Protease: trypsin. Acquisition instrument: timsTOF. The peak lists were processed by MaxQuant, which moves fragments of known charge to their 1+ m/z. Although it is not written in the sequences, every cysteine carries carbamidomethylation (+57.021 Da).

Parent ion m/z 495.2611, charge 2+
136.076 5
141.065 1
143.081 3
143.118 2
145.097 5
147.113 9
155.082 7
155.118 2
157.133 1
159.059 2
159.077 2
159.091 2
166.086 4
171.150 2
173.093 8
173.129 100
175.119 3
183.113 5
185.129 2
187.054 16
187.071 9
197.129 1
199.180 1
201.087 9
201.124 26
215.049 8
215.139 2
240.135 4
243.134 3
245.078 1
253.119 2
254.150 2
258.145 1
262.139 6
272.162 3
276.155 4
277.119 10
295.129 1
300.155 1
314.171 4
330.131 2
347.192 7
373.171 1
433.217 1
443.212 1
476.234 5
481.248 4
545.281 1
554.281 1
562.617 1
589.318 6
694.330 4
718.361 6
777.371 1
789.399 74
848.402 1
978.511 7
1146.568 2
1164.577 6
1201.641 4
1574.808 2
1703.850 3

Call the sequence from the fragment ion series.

Precursor m/z 495.2611, charge 2+, neutral mass 988.508 Da.

The y ions, taken from the C-terminus, build up from water plus a proton (19.018):
y1 147.113: +128.095 = K
y2 276.155: +129.042 = E
y3 347.192: +71.037 = A
y4 476.234: +129.042 = E
y5 589.318: +113.084 = L/I
y6 718.361: +129.043 = E
y7 789.399: +71.038 = A
Going from the last y ion to the whole peptide (MH+): 200.12 = a gap that fits L/I + S, or T + V (order open)

b series from the N-terminal end, starting value H+ (1.007):
b2 201.124: +200.117 = a gap that fits L/I + S, or T + V (order open)
b3 272.162: +71.038 = A

Combined: [200.117 Da]AELEAEK. These steps give only the mass of each gap. Leu and Ile weigh the same, so both are written L.

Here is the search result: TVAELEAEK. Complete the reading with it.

- TV: calculated 200.116, observed 200.117
Calculated mass 988.508 Da; observed 988.508 Da.

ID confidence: almost certain, 98%
Identified fragments: y1 (147.113), y2 (276.155), y3 (347.192), y4 (476.234), y5 (589.318), y6 (718.361), y7 (789.399), b2 (201.124), b3 (272.162), y2-18 (258.145), b2-18 (183.113), b3-18 (254.150), a2 (173.129), int AE-28 (173.093), int AE (201.087), int EL-28 (215.139), int EL (243.134), int VAE (300.155), int AEL (314.171), int EAE (330.131), int AELE (443.212)